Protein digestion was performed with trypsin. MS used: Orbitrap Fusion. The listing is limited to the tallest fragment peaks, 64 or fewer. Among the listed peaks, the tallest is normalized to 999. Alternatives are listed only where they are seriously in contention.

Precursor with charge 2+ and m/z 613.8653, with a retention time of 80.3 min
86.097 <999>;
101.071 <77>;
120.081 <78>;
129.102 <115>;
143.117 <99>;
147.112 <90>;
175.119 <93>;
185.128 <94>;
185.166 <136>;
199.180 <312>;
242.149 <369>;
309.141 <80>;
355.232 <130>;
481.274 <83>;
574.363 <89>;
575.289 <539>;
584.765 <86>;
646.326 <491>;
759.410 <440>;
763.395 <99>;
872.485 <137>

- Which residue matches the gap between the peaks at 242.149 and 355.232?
  The gap equals 113.083 and corresponds to leucine or isoleucine (L/I), which has a residue mass of 113.084.

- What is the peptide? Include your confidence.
  AAVLLLAGGQGTR (99%)

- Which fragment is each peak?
    86.097 imm(L/I)
  101.071 imm(Q)
  175.119 y1
  185.128 int. LA
  242.149 b3
  355.232 b4
  575.289 y6
  646.326 y7
  759.410 y8
  872.485 y9

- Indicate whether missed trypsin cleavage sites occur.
  Zero missed sites.

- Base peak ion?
  The signal at m/z 86.097 corresponds to imm(L/I), namely the immonium ion of leucine or isoleucine.

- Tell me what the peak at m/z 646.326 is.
  The peak at m/z 646.326 is y7: the last 7 residues (AGGQGTR), charge 1+.

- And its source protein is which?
  UDP-N-acetylglucosamine diphosphorylase (CHLRE_07g345300v5, A0A2K3DKW5), residues 105 to 117.